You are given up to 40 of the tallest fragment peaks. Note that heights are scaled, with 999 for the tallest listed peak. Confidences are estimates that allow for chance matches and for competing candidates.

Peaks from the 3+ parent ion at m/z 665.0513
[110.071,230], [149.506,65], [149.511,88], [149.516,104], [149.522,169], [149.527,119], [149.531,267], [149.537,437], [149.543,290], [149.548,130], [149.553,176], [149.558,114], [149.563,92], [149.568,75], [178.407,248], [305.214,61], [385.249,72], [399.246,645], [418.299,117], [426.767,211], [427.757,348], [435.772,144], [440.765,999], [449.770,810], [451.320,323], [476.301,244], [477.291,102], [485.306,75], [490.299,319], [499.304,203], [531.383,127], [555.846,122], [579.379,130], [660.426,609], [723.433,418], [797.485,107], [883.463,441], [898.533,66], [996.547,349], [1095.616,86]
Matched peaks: y1 at 451.320; y2 at 579.379; y4 at 723.433; y5 at 883.463; y6 at 996.547; y7 at 1095.616; b1 at 418.299; b2 at 531.383; b3 at 660.426; b4 at 797.485; b4++ at 399.246; b5 at 898.533; b5++ at 449.770; b6++ at 499.304; b7++ at 555.846; b5-H2O++ at 440.765; b6-H2O++ at 490.299; imm H at 110.071; whole tag at 305.214
Likeliest peptide: [+304.2071]-ILEHTVLC[+57.0215]GSQK[+304.2071] (0.99)
Modified residues: a TMTpro tag on the N-terminus, carbamidomethylation on C8 and a TMTpro tag on K12; Chemical formula: C75[13C]14H151N19[15N]4O25S; Calculated monoisotopic mass: 1992.1323 Da; Mass error: -0.1 ppm; Cleavages seen: 10 of 11; Protein match: Presequence protease, mitochondrial (PITRM1, Q5JRX3); Species: Homo sapiens; Precursor neutral mass: 1992.132 Da; Peptide ends: one end was not made by the enzyme

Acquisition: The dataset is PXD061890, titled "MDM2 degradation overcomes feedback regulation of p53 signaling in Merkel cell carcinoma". The material is from Homo sapiens. Protease: trypsin. The measurements used Orbitrap Fusion Lumos as the mass spectrometer and HCD for fragmentation.